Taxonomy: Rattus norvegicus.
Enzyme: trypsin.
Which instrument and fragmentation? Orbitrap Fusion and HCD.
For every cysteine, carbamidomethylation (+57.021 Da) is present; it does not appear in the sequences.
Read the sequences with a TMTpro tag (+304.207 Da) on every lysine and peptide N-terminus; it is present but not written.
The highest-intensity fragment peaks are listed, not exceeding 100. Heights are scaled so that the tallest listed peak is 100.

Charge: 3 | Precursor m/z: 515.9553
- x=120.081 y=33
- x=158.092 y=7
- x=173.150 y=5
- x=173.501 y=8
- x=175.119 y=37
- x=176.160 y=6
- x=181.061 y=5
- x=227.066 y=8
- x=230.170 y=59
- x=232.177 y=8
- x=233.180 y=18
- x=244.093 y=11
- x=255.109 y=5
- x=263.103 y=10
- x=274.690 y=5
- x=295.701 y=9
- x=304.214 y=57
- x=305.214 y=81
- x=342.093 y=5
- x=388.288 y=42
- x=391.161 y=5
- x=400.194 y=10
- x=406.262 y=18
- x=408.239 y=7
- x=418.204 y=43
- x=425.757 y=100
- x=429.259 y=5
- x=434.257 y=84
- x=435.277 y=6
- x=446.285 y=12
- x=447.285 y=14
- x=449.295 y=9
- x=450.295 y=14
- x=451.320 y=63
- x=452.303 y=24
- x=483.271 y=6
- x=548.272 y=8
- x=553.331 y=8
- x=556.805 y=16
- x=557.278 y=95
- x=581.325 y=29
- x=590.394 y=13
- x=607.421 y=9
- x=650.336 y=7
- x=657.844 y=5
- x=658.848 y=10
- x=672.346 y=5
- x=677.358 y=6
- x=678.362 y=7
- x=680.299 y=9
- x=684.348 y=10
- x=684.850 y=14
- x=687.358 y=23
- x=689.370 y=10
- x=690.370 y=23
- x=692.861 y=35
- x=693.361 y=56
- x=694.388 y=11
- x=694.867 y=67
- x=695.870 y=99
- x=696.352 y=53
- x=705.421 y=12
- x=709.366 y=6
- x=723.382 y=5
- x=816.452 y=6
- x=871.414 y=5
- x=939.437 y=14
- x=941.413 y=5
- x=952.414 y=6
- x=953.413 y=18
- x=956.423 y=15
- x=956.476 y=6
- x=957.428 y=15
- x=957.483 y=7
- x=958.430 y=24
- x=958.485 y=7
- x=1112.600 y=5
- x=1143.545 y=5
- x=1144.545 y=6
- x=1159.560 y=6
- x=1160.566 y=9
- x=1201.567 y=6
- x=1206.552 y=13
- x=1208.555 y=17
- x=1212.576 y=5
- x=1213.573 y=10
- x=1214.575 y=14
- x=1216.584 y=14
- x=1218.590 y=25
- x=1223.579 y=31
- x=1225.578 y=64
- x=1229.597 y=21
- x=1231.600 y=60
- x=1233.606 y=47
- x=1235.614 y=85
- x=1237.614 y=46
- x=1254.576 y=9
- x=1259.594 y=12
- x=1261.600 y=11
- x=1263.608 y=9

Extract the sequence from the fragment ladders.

Precursor m/z = 515.9553, charge = 3+, neutral mass = 1544.844 Da.

y series read C-terminus first; origin at water plus a proton (19.018):
y1 451.320: +432.302 = K(+304.21)
y2 607.421: +156.101 = R
y? 1112.600: +505.179 = an unassigned stretch
What is left from the last y ion to MH+: 433.25 = E with the terminal +304.21

b series, N-terminal end first, starting from the mass of a proton (1.007):
b1 434.257: +433.250 = E with the terminal +304.21
b2 581.325: +147.068 = F
b3 696.352: +115.027 = D
b5 939.437: +243.085 = tentatively D + Q, or E + N, or G + W, order unknown
Final b -> MH+ less water: 588.40 = tentatively K(+304.21) + R, order unknown

The steps fix EFD[243.085]RK, where a mass stands for residues that they leave open.

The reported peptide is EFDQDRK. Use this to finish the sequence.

Gap 243.085 -> QD (243.086)
Calculated mass 1544.844 Da; observed 1544.844 Da.

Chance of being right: 0.95
Assigned peaks: 120.081 is imm(F), 295.701 is y2-NH3++, 304.214 is y2++, 305.214 is tag ion, 391.161 is internal-FDQ, 400.194 is internal-QDR, 406.262 is a1, 425.757 is y4++, 434.257 is b1, 451.320 is y1, 483.271 is y5++, 548.272 is b6++, 553.331 is a2, 556.805 is y6++, 581.325 is b2, 590.394 is y2-NH3, 607.421 is y2, 696.352 is b3, 705.421 is y3-NH3, 939.437 is b5, 1112.600 is y6